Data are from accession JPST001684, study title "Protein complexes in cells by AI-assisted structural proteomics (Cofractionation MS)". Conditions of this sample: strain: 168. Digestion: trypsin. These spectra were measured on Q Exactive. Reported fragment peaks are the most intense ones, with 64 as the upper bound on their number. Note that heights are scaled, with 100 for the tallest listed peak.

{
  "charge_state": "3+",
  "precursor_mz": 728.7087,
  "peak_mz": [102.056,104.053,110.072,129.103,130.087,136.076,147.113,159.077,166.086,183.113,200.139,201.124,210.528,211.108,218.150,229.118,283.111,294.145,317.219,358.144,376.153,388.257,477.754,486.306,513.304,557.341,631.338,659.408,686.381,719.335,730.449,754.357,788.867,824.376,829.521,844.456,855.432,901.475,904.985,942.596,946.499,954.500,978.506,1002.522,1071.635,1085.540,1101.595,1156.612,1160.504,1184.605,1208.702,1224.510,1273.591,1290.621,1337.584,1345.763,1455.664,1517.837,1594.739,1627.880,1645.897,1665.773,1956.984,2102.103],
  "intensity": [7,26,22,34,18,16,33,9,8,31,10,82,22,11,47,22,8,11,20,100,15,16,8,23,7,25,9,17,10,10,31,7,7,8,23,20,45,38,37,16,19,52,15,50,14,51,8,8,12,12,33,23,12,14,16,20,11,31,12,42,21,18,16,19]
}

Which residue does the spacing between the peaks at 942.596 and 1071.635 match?
The difference is 129.039, which corresponds to glutamate (E), residue mass 129.043.

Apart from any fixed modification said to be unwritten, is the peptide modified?
Yep: oxidation on M3.

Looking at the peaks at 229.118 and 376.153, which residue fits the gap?
The step is 147.035; methionine (M) with oxidation has residue mass 147.035 and matches it.

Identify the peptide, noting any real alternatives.
1) EVM[+15.9949]YQTAHHELVASALAVAK (secure, 99%)

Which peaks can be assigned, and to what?
147.113: y1+ +K
218.150: y2+ +A
317.219: y3+ +V
388.257: y4+ +A
659.408: y7+ +SAL
730.449: y8+ +A
829.521: y9+ +V
942.596: y10+ +L
1071.635: y11+ +E
1208.702: y12+ +H
1345.763: y13+ +H
1517.837: y15+ +TA
1645.897: y16+ +Q
904.985: y17++ +Y
978.506: y18++ +M[+15.9949]
229.118: b2+ +EV
376.153: b3+ +M[+15.9949]
129.103: y1-H2O+
130.087: y1-NH3+
200.139: y2-H2O+
1627.880: y16-H2O+
946.499: y18-CH4SO++
211.108: b2-H2O+
358.144: b3-H2O+
1224.510: b10-H2O+
1337.584: b11-H2O+
719.335: b12-NH3++
754.357: b13-H2O++
1594.739: b14-H2O+
1665.773: b15-H2O+
102.056: a1+
201.124: a2+
159.077: int. AS
104.053: imm. M
110.072: imm. H
136.076: imm. Y

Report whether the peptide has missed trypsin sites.
None.

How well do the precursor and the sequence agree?
With a calculated m/z of 728.7088, the error comes to -0.1 ppm.